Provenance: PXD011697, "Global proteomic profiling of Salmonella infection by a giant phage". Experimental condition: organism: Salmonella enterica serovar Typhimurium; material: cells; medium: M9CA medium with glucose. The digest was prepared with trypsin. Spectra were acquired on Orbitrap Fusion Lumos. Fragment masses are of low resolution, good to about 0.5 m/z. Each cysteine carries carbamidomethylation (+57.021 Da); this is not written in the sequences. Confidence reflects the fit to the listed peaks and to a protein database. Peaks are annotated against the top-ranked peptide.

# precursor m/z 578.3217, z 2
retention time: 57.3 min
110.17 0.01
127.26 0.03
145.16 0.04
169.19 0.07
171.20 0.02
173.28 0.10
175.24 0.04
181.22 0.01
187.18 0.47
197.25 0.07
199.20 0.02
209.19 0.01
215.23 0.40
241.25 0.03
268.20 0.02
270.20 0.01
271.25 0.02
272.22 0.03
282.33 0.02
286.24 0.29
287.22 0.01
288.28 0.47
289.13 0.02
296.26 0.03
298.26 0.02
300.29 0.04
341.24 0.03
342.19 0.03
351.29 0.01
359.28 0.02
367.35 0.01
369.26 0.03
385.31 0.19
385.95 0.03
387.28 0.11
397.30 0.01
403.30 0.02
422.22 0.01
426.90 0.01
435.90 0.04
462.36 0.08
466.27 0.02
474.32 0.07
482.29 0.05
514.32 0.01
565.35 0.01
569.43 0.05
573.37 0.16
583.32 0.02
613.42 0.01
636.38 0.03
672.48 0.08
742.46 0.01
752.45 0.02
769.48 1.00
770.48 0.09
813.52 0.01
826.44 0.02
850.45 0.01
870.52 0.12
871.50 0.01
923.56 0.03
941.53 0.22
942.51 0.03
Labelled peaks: [(769.48, "y7"), (187.18, "a2"), (288.28, "y2"), (215.23, "b2"), (286.24, "b3"), (941.53, "y9"), (385.31, "y3-H2O or y7++"), (573.37, "y5"), (870.52, "y8"), (387.28, "b4"), (770.48, "y7 13C"), (462.36, "y9-H2O++"), (672.48, "y6"), (474.32, "y4"), (197.25, "b2-H2O"), (569.43, "p-H2O++"), (435.90, "y8++"), (175.24, "y1"), (923.56, "y9-H2O"), (369.26, "b4-H2O"), (942.51, "y9 13C"), (871.50, "y8 13C")]
Call: DVATPVVADIR
Estimated probability: 0.99
Modifications: none
Share of listed intensity explained: 81%
Residues whose order the peaks leave open: D1-V2, A8-D9